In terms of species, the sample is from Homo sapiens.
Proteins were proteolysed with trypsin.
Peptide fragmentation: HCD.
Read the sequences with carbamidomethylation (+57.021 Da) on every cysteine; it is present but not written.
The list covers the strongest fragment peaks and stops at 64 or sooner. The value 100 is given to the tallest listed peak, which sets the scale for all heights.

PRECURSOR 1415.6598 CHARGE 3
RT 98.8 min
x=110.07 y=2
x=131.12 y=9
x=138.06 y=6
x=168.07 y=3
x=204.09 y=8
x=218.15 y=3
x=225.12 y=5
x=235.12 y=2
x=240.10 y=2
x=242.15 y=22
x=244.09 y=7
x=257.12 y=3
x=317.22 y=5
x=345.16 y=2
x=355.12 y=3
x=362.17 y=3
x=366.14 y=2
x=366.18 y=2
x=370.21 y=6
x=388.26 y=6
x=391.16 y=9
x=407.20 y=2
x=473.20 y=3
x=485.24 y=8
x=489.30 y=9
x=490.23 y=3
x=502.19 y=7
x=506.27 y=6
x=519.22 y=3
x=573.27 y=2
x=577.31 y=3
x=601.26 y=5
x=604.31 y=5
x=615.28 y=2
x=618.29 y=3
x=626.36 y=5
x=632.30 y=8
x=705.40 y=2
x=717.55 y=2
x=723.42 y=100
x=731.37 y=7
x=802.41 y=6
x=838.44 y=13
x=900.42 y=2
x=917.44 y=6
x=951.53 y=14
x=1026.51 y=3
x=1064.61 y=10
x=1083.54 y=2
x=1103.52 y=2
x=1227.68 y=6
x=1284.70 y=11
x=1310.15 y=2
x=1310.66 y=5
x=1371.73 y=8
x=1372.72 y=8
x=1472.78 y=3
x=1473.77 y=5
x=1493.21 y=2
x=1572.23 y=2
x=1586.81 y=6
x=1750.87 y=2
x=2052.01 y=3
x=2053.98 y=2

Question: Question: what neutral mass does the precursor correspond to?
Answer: 4243.958 Da, found by subtracting 1.00728 from the m/z and multiplying the difference by 3.

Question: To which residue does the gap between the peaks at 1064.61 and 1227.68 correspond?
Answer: The residue matching the gap of 163.07 is tyrosine (Y), residue mass 163.06.

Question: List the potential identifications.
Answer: LQQDFVADWCSEGECLAAINSTYNTSGYILDPHTAVAK (near certain, 99%)

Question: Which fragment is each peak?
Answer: 218.15 is y2, 317.22 is y3, 388.26 is y4, 489.30 is y5, 626.36 is y6, 723.42 is y7, 838.44 is y8, 951.53 is y9, 1064.61 is y10, 1227.68 is y11, 1284.70 is y12, 1371.73 is y13, 1472.78 is y14, 1586.81 is y15, 2052.01 is y19, 1026.51 is y19(2+), 242.15 is b2, 370.21 is b3, 485.24 is b4, 632.30 is b5, 731.37 is b6, 802.41 is b7, 917.44 is b8, 1103.52 is b9, 705.40 is y7-18, 225.12 is b2-17, 615.28 is b5-17, 604.31 is a5, 235.12 is int PH, 244.09 is int QD, 257.12 is int QQ, 345.16 is int CLA, 362.17 is int DFV, 391.16 is int QDF, 407.20 is int PHTA, 490.23 is int QDFV, 506.27 is int PHTAV, 519.22 is int QQDF, 577.31 is int PHTAVA, 110.07 is immonium H, 1372.72 is y13 M+1

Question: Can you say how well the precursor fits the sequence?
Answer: The computed m/z is 1415.6562; the error is therefore +2.6 ppm.

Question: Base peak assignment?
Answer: m/z 723.42 is assigned as y7, that is, the last 7 residues (PHTAVAK), charge 1+.

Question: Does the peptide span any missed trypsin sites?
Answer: No missed sites.

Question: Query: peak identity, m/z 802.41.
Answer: That's b7 at m/z 802.41, in other words the first 7 residues (LQQDFVA), charge 1+.